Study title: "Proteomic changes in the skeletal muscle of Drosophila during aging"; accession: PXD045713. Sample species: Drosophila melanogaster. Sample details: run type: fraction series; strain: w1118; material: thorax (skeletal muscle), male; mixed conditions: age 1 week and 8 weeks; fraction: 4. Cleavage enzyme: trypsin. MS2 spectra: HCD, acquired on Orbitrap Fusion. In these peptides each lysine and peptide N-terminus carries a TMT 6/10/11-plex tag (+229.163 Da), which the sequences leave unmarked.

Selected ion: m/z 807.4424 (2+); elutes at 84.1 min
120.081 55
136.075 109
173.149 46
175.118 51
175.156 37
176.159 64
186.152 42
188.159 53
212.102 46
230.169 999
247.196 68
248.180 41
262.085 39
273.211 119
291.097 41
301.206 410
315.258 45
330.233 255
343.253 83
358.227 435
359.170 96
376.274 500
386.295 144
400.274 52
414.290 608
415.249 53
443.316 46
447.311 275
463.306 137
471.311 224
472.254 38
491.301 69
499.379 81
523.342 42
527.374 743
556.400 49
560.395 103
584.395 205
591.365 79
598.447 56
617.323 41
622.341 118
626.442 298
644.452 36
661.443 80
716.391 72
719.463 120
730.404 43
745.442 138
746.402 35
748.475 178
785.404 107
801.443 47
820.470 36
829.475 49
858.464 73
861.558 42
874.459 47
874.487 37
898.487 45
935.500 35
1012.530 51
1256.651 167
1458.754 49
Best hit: QPFNLYMDK
Confidence: confident, 99%
Other contenders: none close
Monoisotopic mass: 1612.8689 Da
Error: +0.8 ppm
Cleavages seen: 7 of 8
Protein match: Large ribosomal subunit protein mL38 (mRpL38, Q9VY48)
Protein positions: 347-355
Protein's organism: Drosophila melanogaster
Ion assignments:
120.08,imm(F)
136.08,imm(Y)
230.17,tag ion
330.23,a1
358.23,b1
359.17,int PFN
376.27,y1
472.25,int PFNL
491.30,y2
622.34,y3
716.39,b4
785.40,y4
829.48,b5
898.49,y5
1012.53,y6
1256.65,y8